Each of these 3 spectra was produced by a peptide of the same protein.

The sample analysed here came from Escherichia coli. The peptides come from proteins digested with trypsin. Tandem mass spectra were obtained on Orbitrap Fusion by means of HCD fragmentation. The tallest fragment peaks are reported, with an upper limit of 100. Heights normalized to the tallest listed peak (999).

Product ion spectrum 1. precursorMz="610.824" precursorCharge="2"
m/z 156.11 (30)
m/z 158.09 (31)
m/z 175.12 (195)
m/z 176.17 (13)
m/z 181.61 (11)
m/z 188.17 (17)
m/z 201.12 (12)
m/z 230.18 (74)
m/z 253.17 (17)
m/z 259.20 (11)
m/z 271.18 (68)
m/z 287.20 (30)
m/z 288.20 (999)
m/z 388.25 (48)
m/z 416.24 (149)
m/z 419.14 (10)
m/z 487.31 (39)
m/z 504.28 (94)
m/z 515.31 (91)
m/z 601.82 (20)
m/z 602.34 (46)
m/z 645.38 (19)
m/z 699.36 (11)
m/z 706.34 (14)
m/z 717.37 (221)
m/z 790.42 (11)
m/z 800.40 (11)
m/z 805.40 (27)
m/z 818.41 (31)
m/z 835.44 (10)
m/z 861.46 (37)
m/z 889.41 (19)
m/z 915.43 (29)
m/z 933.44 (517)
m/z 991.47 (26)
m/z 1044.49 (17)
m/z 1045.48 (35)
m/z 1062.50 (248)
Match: [+229.1629]-GEVSDTDIR
Est. probability: 99%
Peak annotations:
* 158.09 = y1-NH3
* 175.12 = y1
* 271.18 = y2-NH3
* 288.20 = y2
* 388.25 = a2
* 416.24 = b2
* 419.14 = int. SDTD
* 487.31 = a3
* 504.28 = y4
* 515.31 = b3
* 601.82 = p-H2O++
* 602.34 = b4
* 699.36 = b5-H2O
* 706.34 = y6
* 717.37 = b5
* 790.42 = a6
* 800.40 = b6-H2O
* 805.40 = y7
* 818.41 = b6
* 915.43 = b7-H2O
* 933.44 = b7

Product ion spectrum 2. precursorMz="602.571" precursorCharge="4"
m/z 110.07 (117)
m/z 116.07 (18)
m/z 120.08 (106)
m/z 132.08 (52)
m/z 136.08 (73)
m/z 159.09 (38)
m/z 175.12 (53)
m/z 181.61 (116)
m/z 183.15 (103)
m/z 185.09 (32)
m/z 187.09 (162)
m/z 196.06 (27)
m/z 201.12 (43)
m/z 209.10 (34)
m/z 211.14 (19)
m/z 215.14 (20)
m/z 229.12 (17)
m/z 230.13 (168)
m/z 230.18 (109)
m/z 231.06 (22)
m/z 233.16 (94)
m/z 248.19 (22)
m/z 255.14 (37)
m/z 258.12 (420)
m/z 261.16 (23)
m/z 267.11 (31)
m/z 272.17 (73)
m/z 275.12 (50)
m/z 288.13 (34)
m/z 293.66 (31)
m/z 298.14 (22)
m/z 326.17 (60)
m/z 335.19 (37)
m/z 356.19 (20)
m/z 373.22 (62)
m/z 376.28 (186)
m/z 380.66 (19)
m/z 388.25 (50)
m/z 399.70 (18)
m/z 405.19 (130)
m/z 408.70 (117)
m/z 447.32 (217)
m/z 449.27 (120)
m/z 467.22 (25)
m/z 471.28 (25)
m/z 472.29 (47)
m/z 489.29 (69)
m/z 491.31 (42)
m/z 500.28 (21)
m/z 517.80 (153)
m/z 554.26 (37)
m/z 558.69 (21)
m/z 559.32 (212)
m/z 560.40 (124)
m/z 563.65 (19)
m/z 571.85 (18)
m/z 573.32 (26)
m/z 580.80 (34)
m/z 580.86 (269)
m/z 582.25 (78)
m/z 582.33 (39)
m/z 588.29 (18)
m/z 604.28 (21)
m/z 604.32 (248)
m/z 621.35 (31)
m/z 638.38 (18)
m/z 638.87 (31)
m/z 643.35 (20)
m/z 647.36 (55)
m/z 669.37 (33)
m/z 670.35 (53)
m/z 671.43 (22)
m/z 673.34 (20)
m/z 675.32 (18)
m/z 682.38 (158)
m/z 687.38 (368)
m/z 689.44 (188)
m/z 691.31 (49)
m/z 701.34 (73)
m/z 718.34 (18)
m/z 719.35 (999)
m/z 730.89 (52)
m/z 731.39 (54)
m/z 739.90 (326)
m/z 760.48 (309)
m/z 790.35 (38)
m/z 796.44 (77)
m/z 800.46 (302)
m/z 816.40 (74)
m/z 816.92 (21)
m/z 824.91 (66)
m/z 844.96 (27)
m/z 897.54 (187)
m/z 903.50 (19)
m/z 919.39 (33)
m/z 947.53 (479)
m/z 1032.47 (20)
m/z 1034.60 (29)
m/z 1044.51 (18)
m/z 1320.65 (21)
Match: [+229.1629]-GTTDDPIDSLEHHAEIAK[+229.1629]
Est. probability: 99%
Peak annotations:
* 110.07 = H immonium
* 183.15 = int. PI-CO
* 201.12 = int. SL
* 209.10 = int. HA
* 211.14 = int. PI
* 229.12 = int. ID
* 231.06 = int. DD
* 267.11 = int. EH
* 275.12 = int. HH
* 326.17 = int. DPI
* 376.28 = y1
* 388.25 = b2
* 447.32 = y2
* 449.27 = y6++
* 467.22 = int. SLEH
* 471.28 = b3-H2O
* 489.29 = b3
* 517.80 = y7++
* 560.40 = y3
* 563.65 = y13+++
* 573.32 = y8-H2O++
* 582.33 = y8++
* 604.32 = b4
* 638.87 = y9++
* 671.43 = y4-H2O
* 682.38 = y10++
* 689.44 = y4
* 701.34 = b5-H2O
* 719.35 = b5
* 730.89 = y11-H2O++
* 731.39 = y11-NH3++
* 739.90 = y11++
* 760.48 = y5
* 796.44 = y12++
* 816.40 = b6
* 844.96 = y13++
* 897.54 = y6
* 1034.60 = y7
* 1044.51 = b8

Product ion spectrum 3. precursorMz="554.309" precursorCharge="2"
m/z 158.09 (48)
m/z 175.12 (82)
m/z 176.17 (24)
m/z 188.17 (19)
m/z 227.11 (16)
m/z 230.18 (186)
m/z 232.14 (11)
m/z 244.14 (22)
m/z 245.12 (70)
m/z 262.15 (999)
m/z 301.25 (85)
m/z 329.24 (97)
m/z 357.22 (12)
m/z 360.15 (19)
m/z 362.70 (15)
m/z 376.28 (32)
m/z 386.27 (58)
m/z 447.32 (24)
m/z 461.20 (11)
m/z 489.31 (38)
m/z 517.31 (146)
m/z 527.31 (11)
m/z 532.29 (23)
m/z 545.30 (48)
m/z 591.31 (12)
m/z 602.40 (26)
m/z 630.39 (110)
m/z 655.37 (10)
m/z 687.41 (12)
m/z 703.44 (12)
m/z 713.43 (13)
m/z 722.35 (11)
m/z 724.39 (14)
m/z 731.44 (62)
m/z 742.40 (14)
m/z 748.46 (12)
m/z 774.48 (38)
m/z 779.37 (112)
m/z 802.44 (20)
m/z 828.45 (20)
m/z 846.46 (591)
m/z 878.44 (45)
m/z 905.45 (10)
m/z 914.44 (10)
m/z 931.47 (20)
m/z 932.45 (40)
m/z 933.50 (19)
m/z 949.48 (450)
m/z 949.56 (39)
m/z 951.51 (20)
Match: [+229.1629]-VGMLTDSR
Est. probability: 99%
Peak annotations:
* 158.09 = y1-NH3
* 175.12 = y1
* 244.14 = y2-H2O
* 245.12 = y2-NH3
* 262.15 = y2
* 301.25 = a1
* 329.24 = b1
* 360.15 = y3-NH3
* 386.27 = b2
* 461.20 = y4-NH3
* 489.31 = a3
* 517.31 = b3
* 545.30 = p-H2O++
* 591.31 = y5
* 602.40 = a4
* 630.39 = b4
* 703.44 = a5
* 713.43 = b5-H2O
* 722.35 = y6
* 731.44 = b5
* 779.37 = y7
* 828.45 = b6-H2O
* 846.46 = b6
* 933.50 = b7

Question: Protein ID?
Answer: Uronate isomerase (uxaC, Q8XAI7).

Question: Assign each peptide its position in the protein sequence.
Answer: GTTDDPIDSLEHHAEIAK (155-172), GEVSDTDIR (205-213), VGMLTDSR (407-414).

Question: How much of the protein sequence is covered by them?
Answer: 7% coverage, from 35 of 470 residues.